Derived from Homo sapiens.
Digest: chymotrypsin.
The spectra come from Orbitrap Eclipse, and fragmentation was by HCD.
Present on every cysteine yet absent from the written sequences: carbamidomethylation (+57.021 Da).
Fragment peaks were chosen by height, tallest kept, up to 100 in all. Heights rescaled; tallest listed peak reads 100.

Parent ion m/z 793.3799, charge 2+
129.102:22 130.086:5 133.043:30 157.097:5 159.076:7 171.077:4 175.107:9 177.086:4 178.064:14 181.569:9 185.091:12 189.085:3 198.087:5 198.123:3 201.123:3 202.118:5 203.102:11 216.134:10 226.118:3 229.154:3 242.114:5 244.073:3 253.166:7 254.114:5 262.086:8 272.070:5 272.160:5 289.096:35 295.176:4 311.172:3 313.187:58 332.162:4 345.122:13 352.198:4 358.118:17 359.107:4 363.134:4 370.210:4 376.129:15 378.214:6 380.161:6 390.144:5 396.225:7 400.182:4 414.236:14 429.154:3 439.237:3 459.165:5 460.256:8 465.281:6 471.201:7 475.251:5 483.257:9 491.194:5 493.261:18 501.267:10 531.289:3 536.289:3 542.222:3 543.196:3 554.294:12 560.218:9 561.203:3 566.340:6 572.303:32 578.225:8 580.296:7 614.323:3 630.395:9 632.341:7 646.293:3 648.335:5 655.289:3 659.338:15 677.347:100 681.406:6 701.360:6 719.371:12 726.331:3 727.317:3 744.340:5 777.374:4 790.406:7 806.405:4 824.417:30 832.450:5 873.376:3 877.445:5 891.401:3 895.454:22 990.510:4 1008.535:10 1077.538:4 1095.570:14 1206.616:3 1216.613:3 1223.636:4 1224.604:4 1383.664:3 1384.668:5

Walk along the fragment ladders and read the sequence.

Precursor (2+) at m/z 793.3799: neutral mass 1584.745 Da.

y ladder, starting at 19.018 for water plus a proton, read from the C-terminus:
y2 177.086: +158.068 = perhaps A + S, or G + T (order unknown)
y 493.261: +316.175 = a gap (residues unknown)
y 580.296: +87.035 = S
y 677.347: +97.051 = P
y 824.417: +147.070 = F
y 895.454: +71.037 = A
y 1008.535: +113.081 = L/I
y 1095.570: +87.035 = S
y 1223.636: +128.066 = Q
y 1383.664: +160.028 = C(+57.02)
From the last y ion to the whole peptide (MH+): 202.09 = perhaps A + M, or T + T (order unknown)

b-ion ladder, read starting at the N-terminus, from a single proton (1.007):
b2 203.102: +202.095 = perhaps A + M, or T + T (order unknown)
b3 363.134: +160.032 = C(+57.02)
b4 491.194: +128.060 = Q
b5 578.225: +87.031 = S

Reading, N- to C-terminus: [202.095]CQSLAFPS[316.175][158.068] (unresolved stretches are given as masses). Leu and Ile weigh the same, so both are written L.

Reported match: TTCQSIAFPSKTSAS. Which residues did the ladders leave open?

TT accounts for the 202.095 gap (calc. 202.095).
KTS accounts for the 316.175 gap (calc. 316.175).
AS accounts for the 158.068 gap (calc. 158.069).
The whole peptide comes to 1584.745 Da, against 1584.745 measured.

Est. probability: 99%
Ion assignments: [(177.086, "y2 +AS"), (493.261, "y5 +KTS"), (580.296, "y6 +S"), (677.347, "y7 +P"), (824.417, "y8 +F"), (895.454, "y9 +A"), (1008.535, "y10 +I"), (1095.570, "y11 +S"), (1223.636, "y12 +Q"), (1383.664, "y13 +C"), (203.102, "b2 +TT"), (363.134, "b3 +C"), (491.194, "b4 +Q"), (578.225, "b5 +S"), (159.076, "y2-H2O"), (475.251, "y5-H2O"), (659.338, "y7-H2O"), (806.405, "y8-H2O"), (877.445, "y9-H2O"), (1206.616, "y12-NH3"), (185.091, "b2-H2O"), (345.122, "b3-H2O"), (560.218, "b5-H2O"), (561.203, "b5-NH3"), (744.340, "b7-H2O"), (891.401, "b8-H2O"), (175.107, "a2"), (272.160, "int(SIA)"), (295.176, "int(PSK-H2O)"), (313.187, "int(PSK)"), (332.162, "int(FPS)"), (358.118, "int(CQS-H2O)"), (376.129, "int(CQS)"), (390.144, "int(TCQ)"), (414.236, "int(PSKT)"), (460.256, "int(FPSK)"), (501.267, "int(PSKTS)"), (572.303, "int(PSKTSA)"), (133.043, "C(cam) immonium"), (1384.668, "y13 M+1")]